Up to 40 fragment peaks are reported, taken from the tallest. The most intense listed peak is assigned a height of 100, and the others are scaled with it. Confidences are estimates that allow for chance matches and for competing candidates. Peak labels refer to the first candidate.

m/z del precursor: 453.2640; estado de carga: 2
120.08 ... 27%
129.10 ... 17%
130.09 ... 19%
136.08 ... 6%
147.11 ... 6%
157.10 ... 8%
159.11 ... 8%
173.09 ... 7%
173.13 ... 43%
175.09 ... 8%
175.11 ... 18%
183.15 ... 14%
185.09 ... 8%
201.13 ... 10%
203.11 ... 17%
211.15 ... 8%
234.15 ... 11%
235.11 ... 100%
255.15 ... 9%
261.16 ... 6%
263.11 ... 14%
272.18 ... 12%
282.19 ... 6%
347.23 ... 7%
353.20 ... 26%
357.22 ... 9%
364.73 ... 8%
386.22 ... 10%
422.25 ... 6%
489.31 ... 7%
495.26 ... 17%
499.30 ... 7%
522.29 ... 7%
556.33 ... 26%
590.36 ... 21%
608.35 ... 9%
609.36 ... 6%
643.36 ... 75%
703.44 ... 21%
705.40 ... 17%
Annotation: 147.11 [y(1) +K] | 261.16 [y(2) +N] | 495.26 [y(4) +AY] | 608.35 [y(5) +L] | 705.40 [y(6) +P] | 353.20 [y(6)++] | 201.13 [b(2) +SL] | 129.10 [y(1)-H2O] | 130.09 [y(1)-NH3] | 173.13 [a(2)] | 282.19 [int PLA] | 136.08 [imm(Y)]
First choice: SLPLAYNK
Match probability: 99%
Calculated mass: 904.5018 Da
Intensity explained: 28%
Bond coverage: 5 of 7
Measured neutral mass: 904.513 Da
Apparently also in the isolation window: TTLTAAISK/2 at m/z 453.27, with 203.11 [b(2)] | 234.15 [y(2)] | 347.23 [y(3)] | 489.31 [y(5)] | 590.36 [y(6)] | 703.44 [y(7)]

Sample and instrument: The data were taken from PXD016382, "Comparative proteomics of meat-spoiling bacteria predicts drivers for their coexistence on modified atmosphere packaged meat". Recorded for this sample: material: bacterial cells; medium: meat simulation medium; time: exponential growth phase. Protease: trypsin. Instrument: Q Exactive HF-X; fragmentation: HCD.